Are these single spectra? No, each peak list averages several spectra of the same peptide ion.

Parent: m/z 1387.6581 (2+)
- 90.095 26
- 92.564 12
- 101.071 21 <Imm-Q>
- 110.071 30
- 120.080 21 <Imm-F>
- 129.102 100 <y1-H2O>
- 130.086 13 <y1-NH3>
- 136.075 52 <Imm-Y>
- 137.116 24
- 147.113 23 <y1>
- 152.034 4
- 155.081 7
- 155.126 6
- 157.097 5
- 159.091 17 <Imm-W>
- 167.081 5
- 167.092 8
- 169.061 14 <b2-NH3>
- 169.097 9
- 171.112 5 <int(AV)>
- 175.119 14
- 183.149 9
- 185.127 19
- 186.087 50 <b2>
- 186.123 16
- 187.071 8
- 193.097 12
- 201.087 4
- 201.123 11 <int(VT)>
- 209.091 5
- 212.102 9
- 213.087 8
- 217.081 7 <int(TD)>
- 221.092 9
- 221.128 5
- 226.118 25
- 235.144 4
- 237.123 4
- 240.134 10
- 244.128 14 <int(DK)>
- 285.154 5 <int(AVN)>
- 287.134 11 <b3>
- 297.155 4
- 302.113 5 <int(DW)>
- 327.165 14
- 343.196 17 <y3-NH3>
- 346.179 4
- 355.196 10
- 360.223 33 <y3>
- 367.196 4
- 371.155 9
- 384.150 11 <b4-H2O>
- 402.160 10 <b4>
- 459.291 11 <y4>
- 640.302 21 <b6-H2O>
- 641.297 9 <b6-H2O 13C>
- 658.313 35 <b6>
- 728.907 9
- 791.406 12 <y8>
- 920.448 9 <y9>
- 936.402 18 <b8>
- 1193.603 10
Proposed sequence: GQTDKQYDWVTQFEKETGCAVNVK (confidence 90%)
Modified residues: none | Monoisotopic mass: 2773.3017 Da | Matched intensity: 61% | Order not shown by the fragments: G1-Q2, K5-Q6, Y7-D8, W9-K15, T17-A20, N22-V23

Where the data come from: Sample origin: Escherichia coli. The data were collected using HCD fragmentation.